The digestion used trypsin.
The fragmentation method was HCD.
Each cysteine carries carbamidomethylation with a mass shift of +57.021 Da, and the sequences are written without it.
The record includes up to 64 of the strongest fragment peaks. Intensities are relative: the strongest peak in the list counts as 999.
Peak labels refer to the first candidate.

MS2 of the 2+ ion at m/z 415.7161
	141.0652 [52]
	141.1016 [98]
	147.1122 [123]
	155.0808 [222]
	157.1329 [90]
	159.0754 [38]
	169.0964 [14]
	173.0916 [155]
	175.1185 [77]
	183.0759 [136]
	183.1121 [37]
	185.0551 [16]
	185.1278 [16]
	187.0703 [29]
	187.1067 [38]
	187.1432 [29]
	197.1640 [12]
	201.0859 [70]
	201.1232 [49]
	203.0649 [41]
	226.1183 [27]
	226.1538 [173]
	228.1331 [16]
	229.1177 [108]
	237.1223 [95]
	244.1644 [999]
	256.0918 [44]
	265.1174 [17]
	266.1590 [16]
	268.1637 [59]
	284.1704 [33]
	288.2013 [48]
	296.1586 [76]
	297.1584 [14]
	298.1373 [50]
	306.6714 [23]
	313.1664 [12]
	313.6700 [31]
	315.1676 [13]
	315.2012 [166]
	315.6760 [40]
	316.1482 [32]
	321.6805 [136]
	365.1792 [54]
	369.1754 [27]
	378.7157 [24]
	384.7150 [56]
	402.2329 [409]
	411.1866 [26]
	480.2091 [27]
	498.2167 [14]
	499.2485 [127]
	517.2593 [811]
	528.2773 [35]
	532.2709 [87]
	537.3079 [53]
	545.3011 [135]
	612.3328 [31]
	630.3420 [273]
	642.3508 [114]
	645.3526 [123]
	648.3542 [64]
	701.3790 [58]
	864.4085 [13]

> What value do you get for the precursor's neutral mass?
Neutral mass: 829.418 Da; formula: (m/z − 1.00728) × 2.

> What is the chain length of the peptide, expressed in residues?
Residue count: 8.

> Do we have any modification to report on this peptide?
None to report.

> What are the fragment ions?
- y1 +K, 147.1122
- y2 +P, 244.1644
- y3 +A, 315.2012
- y4 +S, 402.2329
- y5 +D, 517.2593
- y6 +L, 630.3420
- y6²⁺, 315.6760
- y7 +A, 701.3790
- b2 +EA, 201.0859
- y2-H2O, 226.1538
- y5-H2O, 499.2485
- y6-H2O, 612.3328
- y6-H2O²⁺, 306.6714
- b2-H2O, 183.0759
- b3-H2O, 296.1586
- b4-H2O, 411.1866
- b5-H2O, 498.2167
- a2, 173.0916
- SA-H2O internal, 141.0652
- AP-CO internal, 141.1016
- AL-CO internal, 157.1329
- SA internal, 159.0754
- AP internal, 169.0964
- DS-H2O internal, 185.0551
- AL internal, 185.1278
- LD-CO internal, 201.1232
- DS internal, 203.0649
- LD internal, 229.1177
- LDS-H2O internal, 298.1373
- LDS internal, 316.1482

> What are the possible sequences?
- EALDSAPK (very strong)

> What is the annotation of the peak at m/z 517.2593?
At m/z 517.2593 the ion is y5, which denotes the last 5 residues (DSAPK), charge 1+.